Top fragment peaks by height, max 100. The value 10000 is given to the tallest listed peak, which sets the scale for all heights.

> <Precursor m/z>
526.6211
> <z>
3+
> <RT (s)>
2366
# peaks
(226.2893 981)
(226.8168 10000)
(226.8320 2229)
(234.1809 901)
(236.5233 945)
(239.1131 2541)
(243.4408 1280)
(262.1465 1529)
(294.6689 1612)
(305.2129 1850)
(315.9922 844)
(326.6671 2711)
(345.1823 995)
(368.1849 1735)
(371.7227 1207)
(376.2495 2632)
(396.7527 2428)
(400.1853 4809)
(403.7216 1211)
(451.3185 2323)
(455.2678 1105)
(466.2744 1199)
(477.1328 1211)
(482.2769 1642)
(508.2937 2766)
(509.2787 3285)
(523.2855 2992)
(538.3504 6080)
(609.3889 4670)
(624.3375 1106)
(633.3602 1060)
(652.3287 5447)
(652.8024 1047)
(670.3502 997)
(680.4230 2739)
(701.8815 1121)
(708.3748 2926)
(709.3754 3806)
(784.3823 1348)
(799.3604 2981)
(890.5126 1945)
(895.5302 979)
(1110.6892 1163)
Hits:
- [+304.2071]-AM[+15.9949]EM[+15.9949]VAASK[+304.2071], probability 99%
Chemical formula: C54[13C]14H118N12[15N]4O21S2 | Precursor error: -2.2 ppm | Cleavages seen: 8 of 8 | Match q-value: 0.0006 | Measured neutral mass: 1576.841 Da
Ions assigned: 305.2129 is cleaved tag | 376.2495 is b1 | 451.3185 is y1 | 523.2855 is b2 | 538.3504 is y2 | 609.3889 is y3 | 624.3375 is a3 | 652.3287 is b3 | 680.4230 is y4 | 799.3604 is b4

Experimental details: Digestion enzyme: trypsin. Acquisition instrument: Orbitrap Fusion Lumos.